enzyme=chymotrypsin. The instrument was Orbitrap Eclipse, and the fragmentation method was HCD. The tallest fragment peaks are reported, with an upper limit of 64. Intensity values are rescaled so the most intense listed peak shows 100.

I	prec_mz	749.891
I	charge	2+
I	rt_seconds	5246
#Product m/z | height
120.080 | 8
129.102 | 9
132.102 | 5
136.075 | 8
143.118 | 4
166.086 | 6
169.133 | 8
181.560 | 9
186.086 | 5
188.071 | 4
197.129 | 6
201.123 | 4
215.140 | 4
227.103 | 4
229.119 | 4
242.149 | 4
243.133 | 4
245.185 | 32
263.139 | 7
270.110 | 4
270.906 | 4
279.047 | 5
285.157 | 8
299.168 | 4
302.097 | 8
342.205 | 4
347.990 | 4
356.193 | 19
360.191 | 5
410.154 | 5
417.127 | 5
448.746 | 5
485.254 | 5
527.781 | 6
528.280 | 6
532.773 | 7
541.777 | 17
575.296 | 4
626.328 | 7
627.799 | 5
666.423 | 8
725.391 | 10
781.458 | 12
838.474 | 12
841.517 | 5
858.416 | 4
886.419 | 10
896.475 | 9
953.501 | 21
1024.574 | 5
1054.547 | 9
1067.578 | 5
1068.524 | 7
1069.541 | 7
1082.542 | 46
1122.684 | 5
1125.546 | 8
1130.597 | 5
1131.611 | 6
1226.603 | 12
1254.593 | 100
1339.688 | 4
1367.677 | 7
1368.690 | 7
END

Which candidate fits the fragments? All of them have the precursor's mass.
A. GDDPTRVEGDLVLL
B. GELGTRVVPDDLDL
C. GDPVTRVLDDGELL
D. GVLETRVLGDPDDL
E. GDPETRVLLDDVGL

Final answer: C, GDPVTRVLDDGELL. The matched b and y ions number 5 for A, 2 for B, 13 for C, 2 for D and 3 for E.

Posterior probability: 0.99
What each peak is:
mz,ion
132.102,y1
245.185,y2
270.110,b3
302.097,internal DGE
417.127,internal DDGE
626.328,b6
627.799,b12++
666.423,internal PVTRVL
725.391,b7
838.474,b8
953.501,b9
1068.524,b10
1125.546,b11
1130.597,y10
1226.603,a12
1254.593,b12
1339.688,a13
1367.677,b13
1368.690,b13 M+1